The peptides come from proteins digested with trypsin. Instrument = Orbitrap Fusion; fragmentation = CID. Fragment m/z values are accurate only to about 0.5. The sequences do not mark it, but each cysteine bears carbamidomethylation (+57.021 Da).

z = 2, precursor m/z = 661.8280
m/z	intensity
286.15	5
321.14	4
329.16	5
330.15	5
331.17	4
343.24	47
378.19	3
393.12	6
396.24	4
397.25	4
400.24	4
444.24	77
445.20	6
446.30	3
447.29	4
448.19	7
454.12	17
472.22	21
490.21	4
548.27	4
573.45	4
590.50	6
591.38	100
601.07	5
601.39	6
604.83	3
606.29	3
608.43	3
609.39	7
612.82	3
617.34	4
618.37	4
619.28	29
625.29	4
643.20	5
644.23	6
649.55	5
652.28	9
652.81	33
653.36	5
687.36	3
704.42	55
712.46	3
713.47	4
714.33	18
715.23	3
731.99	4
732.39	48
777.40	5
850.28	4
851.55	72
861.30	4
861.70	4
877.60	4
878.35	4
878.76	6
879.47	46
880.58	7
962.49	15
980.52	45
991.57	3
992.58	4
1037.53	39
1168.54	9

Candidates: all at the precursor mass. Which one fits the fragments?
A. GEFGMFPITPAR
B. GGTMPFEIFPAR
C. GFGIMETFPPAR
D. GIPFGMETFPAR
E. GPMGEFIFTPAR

Select E (GPMGEFIFTPAR).

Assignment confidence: 0.99
Peaks accounted for: 286.15: b3+ | 343.24: y3+ | 444.24: y4+ | 445.20: y4+ isotope | 454.12: b5-H2O+ | 472.22: b5+ | 591.38: y5+ | 619.28: b6+ | 652.81: p-H2O++ | 704.42: y6+ | 714.33: b7-H2O+ | 715.23: b7-H2O+ isotope | 732.39: b7+ | 851.55: y7+ | 879.47: b8+ | 880.58: b8+ isotope | 962.49: b9-H2O+ | 980.52: y8+ | 1037.53: y9+ | 1168.54: y10+